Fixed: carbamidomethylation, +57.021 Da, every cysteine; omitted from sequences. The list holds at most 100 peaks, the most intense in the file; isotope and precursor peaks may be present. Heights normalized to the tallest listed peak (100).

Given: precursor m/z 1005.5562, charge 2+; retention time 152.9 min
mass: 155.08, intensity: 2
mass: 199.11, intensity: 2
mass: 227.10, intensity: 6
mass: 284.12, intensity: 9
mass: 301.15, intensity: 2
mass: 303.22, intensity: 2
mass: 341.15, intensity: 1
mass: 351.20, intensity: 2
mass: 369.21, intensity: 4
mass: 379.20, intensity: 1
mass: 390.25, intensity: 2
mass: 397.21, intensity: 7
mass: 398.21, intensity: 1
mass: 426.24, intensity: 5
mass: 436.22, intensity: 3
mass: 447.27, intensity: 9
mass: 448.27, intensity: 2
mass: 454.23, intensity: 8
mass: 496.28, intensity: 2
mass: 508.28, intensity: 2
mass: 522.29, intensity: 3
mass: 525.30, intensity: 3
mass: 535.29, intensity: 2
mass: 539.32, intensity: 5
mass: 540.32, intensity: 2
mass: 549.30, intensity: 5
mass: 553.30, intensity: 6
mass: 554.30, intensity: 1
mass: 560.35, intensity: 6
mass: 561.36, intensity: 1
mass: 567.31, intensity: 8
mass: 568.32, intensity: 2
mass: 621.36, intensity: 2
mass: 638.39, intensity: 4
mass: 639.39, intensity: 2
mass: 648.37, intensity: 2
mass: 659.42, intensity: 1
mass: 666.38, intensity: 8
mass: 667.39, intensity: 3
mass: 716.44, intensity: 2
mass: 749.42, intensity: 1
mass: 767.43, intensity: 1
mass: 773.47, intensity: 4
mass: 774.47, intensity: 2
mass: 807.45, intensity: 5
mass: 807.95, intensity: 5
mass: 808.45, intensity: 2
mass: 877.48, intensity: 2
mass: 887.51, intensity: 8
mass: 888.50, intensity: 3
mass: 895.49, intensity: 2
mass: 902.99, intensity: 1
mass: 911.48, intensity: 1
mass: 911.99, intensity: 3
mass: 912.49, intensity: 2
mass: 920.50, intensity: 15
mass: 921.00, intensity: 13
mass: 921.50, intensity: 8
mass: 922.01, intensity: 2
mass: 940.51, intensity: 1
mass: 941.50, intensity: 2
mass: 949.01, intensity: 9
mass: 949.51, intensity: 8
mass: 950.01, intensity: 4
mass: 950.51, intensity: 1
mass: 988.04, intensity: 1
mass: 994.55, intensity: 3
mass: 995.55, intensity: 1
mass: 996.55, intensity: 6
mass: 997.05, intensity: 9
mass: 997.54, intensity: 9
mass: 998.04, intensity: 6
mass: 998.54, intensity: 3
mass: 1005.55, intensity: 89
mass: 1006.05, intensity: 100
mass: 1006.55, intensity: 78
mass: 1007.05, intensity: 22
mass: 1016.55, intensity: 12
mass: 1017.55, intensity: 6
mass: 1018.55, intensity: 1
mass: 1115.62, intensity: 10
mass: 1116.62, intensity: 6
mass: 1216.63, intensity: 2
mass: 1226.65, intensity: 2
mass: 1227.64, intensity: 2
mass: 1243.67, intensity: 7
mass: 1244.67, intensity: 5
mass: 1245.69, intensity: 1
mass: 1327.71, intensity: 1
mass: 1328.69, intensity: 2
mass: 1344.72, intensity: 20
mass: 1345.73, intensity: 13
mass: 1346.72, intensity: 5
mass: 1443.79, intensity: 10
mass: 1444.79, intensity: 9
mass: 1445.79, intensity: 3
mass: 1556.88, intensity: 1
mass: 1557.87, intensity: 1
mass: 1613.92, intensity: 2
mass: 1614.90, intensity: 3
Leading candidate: IGPEGLVTQVENGGVLGSRK
Conf.: secure, 99%
PTMs: none | Elemental formula: C86H148N26O29 | Monoisotopic mass: 2009.0906 Da | Explained intensity: 94% | Cleavages seen: 17 of 19 | Precursor neutral mass: 2009.098 Da | Order taken from the database: P3-E4, R19-K20
Annotated peaks:
| m/z | ion |
|---|---|
| 155.08 | int. GP |
| 199.11 | int. PE-CO |
| 227.10 | int. PE |
| 284.12 | int. GPE |
| 303.22 | y2 |
| 341.15 | int. GPEG |
| 369.21 | a4 |
| 379.20 | b4-H2O |
| 390.25 | y3 |
| 397.21 | b4 |
| 398.21 | b4 M+1 |
| 426.24 | a5 |
| 436.22 | b5-H2O |
| 447.27 | y4 |
| 448.27 | y4 M+1 |
| 454.23 | b5 |
| 496.28 | int. PEGLV |
| 539.32 | a6 |
| 540.32 | a6 M+1 |
| 549.30 | b6-H2O |
| 560.35 | y5 |
| 561.36 | y5 M+1 |
| 567.31 | b6 |
| 568.32 | b6 M+1 |
| 638.39 | a7 |
| 639.39 | a7 M+1 |
| 648.37 | b7-H2O |
| 659.42 | y6 |
| 666.38 | b7 |
| 667.39 | b7 M+1 |
| 716.44 | y7 |
| 749.42 | b8-H2O |
| 767.43 | b8 |
| 773.47 | y8 |
| 774.47 | y8 M+1 |
| 807.45 | y16++ |
| 807.95 | y16++ M+1 |
| 808.45 | y16++ M+2 |
| 877.48 | b9-H2O |
| 887.51 | y9 |
| 895.49 | b9 |
| 911.99 | y18-NH3++ |
| 912.49 | y18-NH3++ M+1 |
| 920.50 | y18++ |
| 921.00 | y18++ M+1 |
| 921.50 | y18++ M+2 |
| 922.01 | y18++ M+3 |
| 940.51 | y19-NH3++ |
| 949.01 | y19++ |
| 949.51 | y19++ M+1 |
| 950.01 | y19++ M+2 |
| 950.51 | y19++ M+3 |
| 994.55 | b10 |
| 995.55 | b10 M+1 |
| 996.55 | p-H2O++ |
| 997.05 | p-NH3++ |
| 997.54 | p-NH3++ M+1 |
| 998.04 | p-NH3++ M+2 |
| 998.54 | p-NH3++ M+3 |
| 1005.55 | p++ |
| 1006.05 | p++ M+1 |
| 1006.55 | p++ M+2 |
| 1007.05 | p++ M+3 |
| 1016.55 | y10 |
| 1017.55 | y10 M+1 |
| 1018.55 | y10 M+2 |
| 1115.62 | y11 |
| 1116.62 | y11 M+1 |
| 1226.65 | y12-NH3 |
| 1243.67 | y12 |
| 1244.67 | y12 M+1 |
| 1327.71 | y13-NH3 |
| 1344.72 | y13 |
| 1345.73 | y13 M+1 |
| 1346.72 | y13 M+2 |
| 1443.79 | y14 |
| 1444.79 | y14 M+1 |
| 1445.79 | y14 M+2 |
| 1556.88 | y15 |
| 1557.87 | y15 M+1 |
| 1613.92 | y16 |

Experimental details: Sample source (organism): Homo sapiens. Sample details: method: Q Exactive, LC-MS/MS. Proteins were proteolysed with trypsin. Fragmentation technique: HCD.